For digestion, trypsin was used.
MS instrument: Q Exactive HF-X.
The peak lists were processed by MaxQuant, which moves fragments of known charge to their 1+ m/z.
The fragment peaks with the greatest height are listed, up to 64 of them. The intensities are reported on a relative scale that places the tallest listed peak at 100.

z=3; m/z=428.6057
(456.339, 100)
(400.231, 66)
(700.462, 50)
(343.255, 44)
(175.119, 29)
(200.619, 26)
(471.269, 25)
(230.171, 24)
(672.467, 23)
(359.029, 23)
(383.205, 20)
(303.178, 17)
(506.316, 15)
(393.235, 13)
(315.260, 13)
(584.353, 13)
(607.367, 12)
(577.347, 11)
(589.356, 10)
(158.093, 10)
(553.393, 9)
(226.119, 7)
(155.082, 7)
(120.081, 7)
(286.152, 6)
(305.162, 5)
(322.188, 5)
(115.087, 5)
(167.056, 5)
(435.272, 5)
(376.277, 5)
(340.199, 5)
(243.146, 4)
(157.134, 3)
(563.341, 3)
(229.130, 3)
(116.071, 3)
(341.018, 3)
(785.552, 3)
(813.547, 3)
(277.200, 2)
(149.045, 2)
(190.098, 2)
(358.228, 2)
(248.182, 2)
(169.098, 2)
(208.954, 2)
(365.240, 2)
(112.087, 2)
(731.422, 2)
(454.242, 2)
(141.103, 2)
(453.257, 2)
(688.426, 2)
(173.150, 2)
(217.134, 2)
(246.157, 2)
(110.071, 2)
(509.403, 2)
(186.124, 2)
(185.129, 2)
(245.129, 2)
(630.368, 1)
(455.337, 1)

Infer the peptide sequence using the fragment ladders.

At charge 3+, a precursor m/z of 428.6057 gives a neutral mass of 1282.795 Da.

The y ions, taken from the C-terminus, build up from water plus a proton (19.018):
y1 175.119: +156.101 = R
y2 246.157: +71.038 = A
y3 303.178: +57.021 = G
y4 400.231: +97.053 = P
y5 471.269: +71.038 = A
y6 584.353: +113.084 = L/I
y7 731.422: +147.069 = F
Last y ion to whole peptide (MH+): 552.38 = an open gap

Here is the b series, read from the N-terminus and starting from a proton (1.007):
b1 343.255: +342.248 = L/I with the terminal +229.16
b2 456.339: +113.084 = L/I
b3 553.393: +97.054 = P
b4 700.462: +147.069 = F
b5 813.547: +113.085 = L/I

Spectrum assigned to [+229.1629]-LLPFLAPGAR (calc. 1282.796 Da). Caveat: nothing in these steps tells L from I.

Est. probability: 99%
Matched peaks:
| m/z | ion |
|---|---|
| 112.087 | immonium R-NH3 |
| 120.081 | immonium F |
| 141.103 | internal AP-CO |
| 155.082 | internal PG |
| 157.134 | internal LA-CO |
| 158.093 | y1-NH3 |
| 169.098 | internal AP |
| 175.119 | y1 |
| 185.129 | internal LA |
| 200.619 | y4 2+ |
| 217.134 | internal PF-CO |
| 226.119 | internal APG |
| 229.130 | y2-NH3 |
| 230.171 | whole tag |
| 245.129 | internal PF |
| 246.157 | y2 |
| 286.152 | y3-NH3 |
| 303.178 | y3 |
| 315.260 | a1 |
| 343.255 | b1 |
| 383.205 | y4-NH3 |
| 400.231 | y4 |
| 454.242 | y5-NH3 |
| 456.339 | b2 |
| 471.269 | y5 |
| 553.393 | b3 |
| 584.353 | y6 |
| 672.467 | a4 |
| 700.462 | b4 |
| 731.422 | y7 |
| 785.552 | a5 |
| 813.547 | b5 |